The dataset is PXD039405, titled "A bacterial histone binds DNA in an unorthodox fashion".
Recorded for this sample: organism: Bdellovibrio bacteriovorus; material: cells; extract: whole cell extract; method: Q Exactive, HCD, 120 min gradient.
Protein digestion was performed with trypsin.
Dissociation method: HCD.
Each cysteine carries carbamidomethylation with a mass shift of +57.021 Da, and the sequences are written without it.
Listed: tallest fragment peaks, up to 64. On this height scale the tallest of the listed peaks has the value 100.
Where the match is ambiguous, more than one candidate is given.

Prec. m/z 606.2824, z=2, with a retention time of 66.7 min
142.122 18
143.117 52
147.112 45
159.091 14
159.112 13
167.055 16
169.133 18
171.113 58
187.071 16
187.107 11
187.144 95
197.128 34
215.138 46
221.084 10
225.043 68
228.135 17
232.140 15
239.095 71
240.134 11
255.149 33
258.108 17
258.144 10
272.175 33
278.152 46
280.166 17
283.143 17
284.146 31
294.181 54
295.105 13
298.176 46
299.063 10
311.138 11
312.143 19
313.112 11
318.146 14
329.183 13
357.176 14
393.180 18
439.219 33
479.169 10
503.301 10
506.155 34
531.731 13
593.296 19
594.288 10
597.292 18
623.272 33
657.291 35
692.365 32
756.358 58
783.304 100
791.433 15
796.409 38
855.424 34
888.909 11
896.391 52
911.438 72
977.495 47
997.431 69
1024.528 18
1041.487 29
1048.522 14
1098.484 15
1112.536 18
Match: LTTICTEDMK
Reliability: 0.90
Modified residues: only the fixed ones; Share of listed intensity explained: 35%; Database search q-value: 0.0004; Protein: Xanthine dehydrogenase accessory protein XdhC (B9G79_06130, A0A1Z3ND86); Location: 151-160; Measured neutral mass: 1210.550 Da; Order not shown by the fragments: T6-E7
Assigned peaks: 147.11 [y1]; 187.14 [a2]; 197.13 [b2-H2O]; 215.14 [b2]; 278.15 [y2]; 298.18 [b3-H2O]; 312.14 [y5++]; 393.18 [y3]; 506.16 [int(CTED)]; 597.29 [parent-H2O++]; 623.27 [y5]; 783.30 [y6]; 896.39 [y7]; 997.43 [y8]; 1098.48 [y9]